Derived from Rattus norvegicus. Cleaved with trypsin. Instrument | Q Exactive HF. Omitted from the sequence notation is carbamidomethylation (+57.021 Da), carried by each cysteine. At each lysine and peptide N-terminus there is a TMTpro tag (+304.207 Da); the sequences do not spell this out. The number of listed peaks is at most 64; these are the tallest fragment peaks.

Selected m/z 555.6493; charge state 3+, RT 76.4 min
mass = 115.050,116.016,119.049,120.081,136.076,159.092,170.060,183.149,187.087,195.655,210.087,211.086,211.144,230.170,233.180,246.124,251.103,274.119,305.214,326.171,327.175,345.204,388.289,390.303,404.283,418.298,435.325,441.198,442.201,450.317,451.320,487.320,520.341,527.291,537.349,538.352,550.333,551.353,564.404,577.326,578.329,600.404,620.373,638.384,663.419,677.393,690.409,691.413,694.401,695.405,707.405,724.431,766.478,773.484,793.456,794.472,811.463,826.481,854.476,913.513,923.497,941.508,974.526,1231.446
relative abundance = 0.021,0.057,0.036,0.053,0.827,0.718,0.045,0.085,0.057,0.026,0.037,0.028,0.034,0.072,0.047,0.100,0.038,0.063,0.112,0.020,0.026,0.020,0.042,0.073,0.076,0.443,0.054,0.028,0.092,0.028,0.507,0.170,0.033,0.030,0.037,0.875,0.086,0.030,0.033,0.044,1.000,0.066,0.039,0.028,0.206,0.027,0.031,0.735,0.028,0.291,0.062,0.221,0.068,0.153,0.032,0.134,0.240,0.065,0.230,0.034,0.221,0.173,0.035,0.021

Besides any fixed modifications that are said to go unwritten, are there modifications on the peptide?
No, there is none to report.

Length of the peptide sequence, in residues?
Number of residues: 8.

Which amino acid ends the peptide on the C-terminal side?
Lysine, written K.

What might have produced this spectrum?
ICIYSWSK
Match confidence: 0.99

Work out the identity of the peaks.
immonium Y = 136.076, immonium W = 159.092, int. SW-CO = 246.124, int. YS = 251.103, int. SW = 274.119, whole tag = 305.214, a1 = 390.303, b1 = 418.298, y1 = 451.320, y2-H2O = 520.341, y2 = 538.352, a2 = 550.333, b2 = 578.329, a3 = 663.419, b3 = 691.413, y3-NH3 = 707.405, y3 = 724.431, y4-H2O = 793.456, y4 = 811.463, a4 = 826.481, b4 = 854.476, a5 = 913.513, b5-H2O = 923.497, b5 = 941.508, y5 = 974.526

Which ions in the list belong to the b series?
b1, b2, b3, b4 and b5.

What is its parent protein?
Elongator complex protein 2 (Elp2, Q496Z0), residues 747 to 754.

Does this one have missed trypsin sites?
The peptide contains none.

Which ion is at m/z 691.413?
The identity of the m/z 691.413 peak is b3: the first 3 residues (ICI), charge 1+.